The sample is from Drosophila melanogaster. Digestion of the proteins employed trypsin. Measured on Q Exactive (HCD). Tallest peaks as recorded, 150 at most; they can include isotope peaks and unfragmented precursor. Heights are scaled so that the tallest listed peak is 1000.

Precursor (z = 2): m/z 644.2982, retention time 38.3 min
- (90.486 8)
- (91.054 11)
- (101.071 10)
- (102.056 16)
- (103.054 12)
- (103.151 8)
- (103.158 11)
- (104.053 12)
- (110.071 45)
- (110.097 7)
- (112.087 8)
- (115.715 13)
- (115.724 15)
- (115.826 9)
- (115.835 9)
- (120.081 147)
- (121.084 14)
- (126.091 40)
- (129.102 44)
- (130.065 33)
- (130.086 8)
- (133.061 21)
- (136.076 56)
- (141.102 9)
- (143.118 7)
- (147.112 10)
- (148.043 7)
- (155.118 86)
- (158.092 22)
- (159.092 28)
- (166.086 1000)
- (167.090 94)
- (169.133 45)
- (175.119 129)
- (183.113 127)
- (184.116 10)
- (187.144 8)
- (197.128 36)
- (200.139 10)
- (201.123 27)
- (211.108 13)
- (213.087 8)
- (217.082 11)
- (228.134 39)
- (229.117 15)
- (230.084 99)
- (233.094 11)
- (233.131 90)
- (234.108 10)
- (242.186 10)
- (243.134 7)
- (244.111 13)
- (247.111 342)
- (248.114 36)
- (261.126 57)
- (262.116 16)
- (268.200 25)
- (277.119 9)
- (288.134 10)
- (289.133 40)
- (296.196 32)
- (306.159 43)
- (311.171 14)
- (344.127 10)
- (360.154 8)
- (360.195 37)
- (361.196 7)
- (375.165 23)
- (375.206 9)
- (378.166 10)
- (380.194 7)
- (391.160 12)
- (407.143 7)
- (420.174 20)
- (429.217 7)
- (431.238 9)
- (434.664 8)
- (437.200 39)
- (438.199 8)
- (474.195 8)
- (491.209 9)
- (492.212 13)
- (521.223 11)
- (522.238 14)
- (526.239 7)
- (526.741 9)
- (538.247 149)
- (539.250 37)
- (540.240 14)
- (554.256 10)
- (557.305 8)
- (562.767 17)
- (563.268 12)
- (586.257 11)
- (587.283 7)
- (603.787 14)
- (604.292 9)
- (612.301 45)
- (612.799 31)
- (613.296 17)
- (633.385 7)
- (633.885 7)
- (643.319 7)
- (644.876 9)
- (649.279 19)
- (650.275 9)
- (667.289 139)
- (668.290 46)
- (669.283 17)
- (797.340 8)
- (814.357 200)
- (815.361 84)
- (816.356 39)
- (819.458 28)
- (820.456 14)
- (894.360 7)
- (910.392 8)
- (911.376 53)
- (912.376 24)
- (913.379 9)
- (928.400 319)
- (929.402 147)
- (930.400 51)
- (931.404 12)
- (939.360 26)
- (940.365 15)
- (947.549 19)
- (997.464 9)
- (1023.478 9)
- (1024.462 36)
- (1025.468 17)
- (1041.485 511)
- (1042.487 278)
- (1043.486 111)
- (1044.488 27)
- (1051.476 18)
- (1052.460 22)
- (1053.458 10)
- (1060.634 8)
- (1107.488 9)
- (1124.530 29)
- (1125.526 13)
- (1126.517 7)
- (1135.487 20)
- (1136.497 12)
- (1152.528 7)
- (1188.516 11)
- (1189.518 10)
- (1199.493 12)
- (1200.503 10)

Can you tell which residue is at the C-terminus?
Arginine [R].

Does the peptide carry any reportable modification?
Yes: oxidation on M2.

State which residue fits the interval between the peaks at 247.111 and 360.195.
Peak-to-peak difference 113.084; matches leucine or isoleucine (L/I), residue mass 113.084.

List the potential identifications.
VM[+15.9949]LNFETMMR, 0.99

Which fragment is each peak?
immonium E at 102.056, immonium M at 104.053, immonium R-NH3 at 112.087, immonium F at 120.081, immonium F isotope at 121.084, y1-NH3+ at 158.092, y1+ at 175.119, b2-CH4SO+ at 183.113, b2-CH4SO+ isotope at 184.116, int. LN-CO at 200.139, int. LN at 228.134, int. TM at 233.094, int. M[+15.9949]L-CO at 233.131, b2+ at 247.111, b2+ isotope at 248.114, int. M[+15.9949]L at 261.126, int. NF at 262.116, int. FE at 277.119, y2-NH3+ at 289.133, b3-CH4SO+ at 296.196, y2+ at 306.159, int. FET-H2O at 360.154, b3+ at 360.195, b3+ isotope at 361.196, int. FET at 378.166, int. NFE at 391.160, y3-NH3+ at 420.174, y3+ at 437.200, y3+ isotope at 438.199, int. NFET at 492.212, y4-NH3+ at 521.223, int. M[+15.9949]LNF at 522.238, y4+ at 538.247, y4+ isotope at 539.250, b5-CH4SO+ at 557.305, precursor-CH4SO++ at 612.301, precursor-CH4SO++ isotope at 612.799, precursor-CH4SO++ 2nd isotope at 613.296, y5-H2O+ at 649.279, y5+ at 667.289, y5+ isotope at 668.290, y6+ at 814.357, y6+ isotope at 815.361, y7-H2O+ at 910.392, y7-NH3+ at 911.376, y7-NH3+ isotope at 912.376, y7-NH3+ 2nd isotope at 913.379, y7+ at 928.400, y7+ isotope at 929.402, y7+ 2nd isotope at 930.400, y7+ 3rd isotope at 931.404, y8-H2O+ at 1023.478, y8-NH3+ at 1024.462, y8-NH3+ isotope at 1025.468, y8+ at 1041.485, y8+ isotope at 1042.487, y8+ 2nd isotope at 1043.486, y8+ 3rd isotope at 1044.488, y9+ at 1188.516, y9+ isotope at 1189.518